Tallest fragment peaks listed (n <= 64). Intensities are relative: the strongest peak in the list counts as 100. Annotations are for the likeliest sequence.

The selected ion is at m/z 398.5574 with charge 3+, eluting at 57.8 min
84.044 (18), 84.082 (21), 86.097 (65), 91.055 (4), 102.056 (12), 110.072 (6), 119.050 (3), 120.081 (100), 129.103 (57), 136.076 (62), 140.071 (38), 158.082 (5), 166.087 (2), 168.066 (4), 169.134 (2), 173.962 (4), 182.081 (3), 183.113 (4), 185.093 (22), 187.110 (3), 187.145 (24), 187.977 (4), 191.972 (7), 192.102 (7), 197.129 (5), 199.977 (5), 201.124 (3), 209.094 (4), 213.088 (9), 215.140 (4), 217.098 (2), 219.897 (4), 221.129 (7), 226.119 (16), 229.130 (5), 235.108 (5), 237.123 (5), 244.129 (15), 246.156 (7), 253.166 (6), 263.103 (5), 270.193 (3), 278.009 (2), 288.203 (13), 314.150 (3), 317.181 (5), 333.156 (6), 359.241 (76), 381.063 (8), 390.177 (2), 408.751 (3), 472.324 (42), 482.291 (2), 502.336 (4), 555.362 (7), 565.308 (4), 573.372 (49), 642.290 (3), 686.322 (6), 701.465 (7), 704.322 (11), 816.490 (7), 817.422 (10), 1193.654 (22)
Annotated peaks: 246.156 = y2 +RA, 359.241 = y3 +L, 472.324 = y4 +I, 573.372 = y5 +T, 701.465 = y6 +K, 816.490 = y7 +D, 408.751 = y7++, 229.130 = y2-NH3, 555.362 = y5-H2O, 213.088 = b2-H2O, 704.322 = b6-H2O, 102.056 = a1, 1193.654 = precursor, 187.145 = internal TI-CO, 197.129 = internal TI-H2O, 215.140 = internal TI, 235.108 = internal FD-CO, 244.129 = internal DK, 263.103 = internal FD, 270.193 = internal LR, 84.044 = imm(E-H2O), 84.082 = imm(K-NH3), 86.097 = imm(L/I), 120.081 = imm(F)
Possible identities: {"ETFDKTILRA": "99%"}
Modifications: none
Precursor error: +4.3 ppm
Intensity explained: 59%
Backbone bonds with an ion: 6 of 9
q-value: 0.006
Protein: Zinc finger CCHC domain-containing protein 2 (ZCCHC2, Q9C0B9)
Location: 408-417
Organism: Homo sapiens

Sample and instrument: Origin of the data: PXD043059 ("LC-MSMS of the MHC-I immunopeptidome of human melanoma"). This sample is of Homo sapiens origin. Sample conditions: extract: MHC class I immunoprecipitated peptides. The peptides were measured without protease digestion. The instrument in this experiment was orbitrap.